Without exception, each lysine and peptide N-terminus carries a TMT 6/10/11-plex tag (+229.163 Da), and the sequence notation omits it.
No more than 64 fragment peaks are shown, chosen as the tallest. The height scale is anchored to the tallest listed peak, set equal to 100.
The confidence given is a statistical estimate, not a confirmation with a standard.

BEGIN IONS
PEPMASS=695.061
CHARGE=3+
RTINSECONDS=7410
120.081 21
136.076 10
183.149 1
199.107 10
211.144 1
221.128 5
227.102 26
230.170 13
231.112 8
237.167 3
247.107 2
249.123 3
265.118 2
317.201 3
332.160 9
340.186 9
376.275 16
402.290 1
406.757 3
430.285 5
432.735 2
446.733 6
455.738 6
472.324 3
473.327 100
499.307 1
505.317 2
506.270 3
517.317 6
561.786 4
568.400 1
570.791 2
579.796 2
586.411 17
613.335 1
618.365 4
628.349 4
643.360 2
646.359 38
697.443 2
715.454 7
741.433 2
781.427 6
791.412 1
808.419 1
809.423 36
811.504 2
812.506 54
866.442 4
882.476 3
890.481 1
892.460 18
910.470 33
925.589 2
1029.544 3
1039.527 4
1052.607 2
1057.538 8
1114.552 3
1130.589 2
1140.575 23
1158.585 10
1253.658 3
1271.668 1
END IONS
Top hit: SLSEYTFTLPELPK (prob. 0.99)
Modified residues: only the fixed ones; Chemical formula: C92[13C]8H157N17[15N]2O28; Theoretical neutral mass: 2082.1655 Da; Share of listed intensity explained: 90%; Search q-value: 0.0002; Source protein: Klaroid, isoform D (koi, A1Z6Q0); Location: 373-386; Taxon: Drosophila melanogaster; Observed mass: 2082.161 Da; Order not shown by the fragments: none
Peak labels:
473.33	y2
812.51	y5
646.36	b4
809.42	b5
910.47	b6
227.10	internal PE
1140.58	b8-H2O
120.08	imm(F)
892.46	b6-H2O
586.41	y3
376.28	y1
230.17	tag ion
136.08	imm(Y)
199.11	internal PE-CO
1158.59	b8
340.19	internal LPE
1057.54	b7
231.11	internal TF-H2O
715.45	y4
781.43	a5
517.32	b3
221.13	internal TF-CO
430.29	b2
628.35	b4-H2O
1039.53	b7-H2O
618.37	a4
406.76	y5^2+
317.20	b1
882.48	a6
249.12	internal TF
237.17	y2^2+
1029.54	a7
1253.66	b9-H2O
247.11	internal YT-H2O
1130.59	a8
697.44	y4-H2O
265.12	internal YT
925.59	y6
183.15	internal LP-CO
1271.67	b9
211.14	internal LP
499.31	b3-H2O
568.40	y3-H2O
402.29	a2
791.41	b5-H2O

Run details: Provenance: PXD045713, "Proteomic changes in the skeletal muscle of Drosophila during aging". The specimen is from Drosophila melanogaster. Sample conditions: run type: fraction series; strain: w1118; material: thorax (skeletal muscle), male; mixed conditions: age 1 week and 8 weeks; fraction: 1. Proteins were proteolysed with trypsin. Precursors were fragmented using HCD; instrument: Orbitrap Fusion.